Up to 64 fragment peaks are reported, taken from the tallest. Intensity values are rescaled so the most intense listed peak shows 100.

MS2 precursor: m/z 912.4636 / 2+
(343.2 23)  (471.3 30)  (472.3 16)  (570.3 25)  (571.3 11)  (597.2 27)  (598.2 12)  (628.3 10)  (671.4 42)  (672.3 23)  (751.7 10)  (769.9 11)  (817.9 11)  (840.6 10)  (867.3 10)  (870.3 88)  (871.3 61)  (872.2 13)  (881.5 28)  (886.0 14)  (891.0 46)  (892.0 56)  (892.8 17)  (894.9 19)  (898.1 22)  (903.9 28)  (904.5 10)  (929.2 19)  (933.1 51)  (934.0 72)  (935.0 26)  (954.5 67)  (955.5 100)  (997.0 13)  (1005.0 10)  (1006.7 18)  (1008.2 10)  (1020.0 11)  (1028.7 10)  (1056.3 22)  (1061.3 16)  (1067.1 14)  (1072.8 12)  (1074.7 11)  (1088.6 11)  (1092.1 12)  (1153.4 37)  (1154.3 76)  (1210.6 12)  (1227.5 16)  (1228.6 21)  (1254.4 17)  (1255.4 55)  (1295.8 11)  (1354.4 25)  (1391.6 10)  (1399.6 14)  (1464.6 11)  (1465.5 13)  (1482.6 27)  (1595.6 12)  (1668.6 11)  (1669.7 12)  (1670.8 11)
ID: (+229.16)-LQVTPADSGEYVC(+57.02)R
Conf.: confident
Alternatives: none
PTMs: a TMT 6/10/11-plex tag on the N-terminus and carbamidomethylation on C13
Bonds covered: 7 of 13
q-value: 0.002
Peak identities:
(343.2 23)[b1]  (471.3 30)[b2]  (472.3 16)[n/a]  (570.3 25)[b3]  (571.3 11)[b3 isotope]  (597.2 27)[y4]  (598.2 12)[y4 isotope]  (628.3 10)[n/a]  (671.4 42)[b4]  (672.3 23)[b4 isotope]  (751.7 10)[n/a]  (769.9 11)[n/a]  (817.9 11)[n/a]  (840.6 10)[n/a]  (867.3 10)[n/a]  (870.3 88)[y7]  (871.3 61)[y7 isotope]  (872.2 13)[n/a]  (881.5 28)[n/a]  (886.0 14)[n/a]  (891.0 46)[n/a]  (892.0 56)[n/a]  (892.8 17)[n/a]  (894.9 19)[n/a]  (898.1 22)[n/a]  (903.9 28)[n/a]  (904.5 10)[n/a]  (929.2 19)[n/a]  (933.1 51)[n/a]  (934.0 72)[n/a]  (935.0 26)[n/a]  (954.5 67)[b7]  (955.5 100)[n/a]  (997.0 13)[n/a]  (1005.0 10)[n/a]  (1006.7 18)[n/a]  (1008.2 10)[n/a]  (1020.0 11)[n/a]  (1028.7 10)[n/a]  (1056.3 22)[y9]  (1061.3 16)[n/a]  (1067.1 14)[n/a]  (1072.8 12)[n/a]  (1074.7 11)[n/a]  (1088.6 11)[n/a]  (1092.1 12)[n/a]  (1153.4 37)[y10]  (1154.3 76)[n/a]  (1210.6 12)[b10-NH3]  (1227.5 16)[b10]  (1228.6 21)[n/a]  (1254.4 17)[y11]  (1255.4 55)[n/a]  (1295.8 11)[n/a]  (1354.4 25)[n/a]  (1391.6 10)[n/a]  (1399.6 14)[n/a]  (1464.6 11)[y13-NH3]  (1465.5 13)[n/a]  (1482.6 27)[n/a]  (1595.6 12)[n/a]  (1668.6 11)[n/a]  (1669.7 12)[n/a]  (1670.8 11)[n/a]

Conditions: The sample material stems from Homo sapiens. Peptides were produced with trypsin as the protease. The peptide ions were fragmented by CID; the mass spectrometer was Orbitrap Fusion. Fragment masses are of low resolution, good to about 0.5 m/z.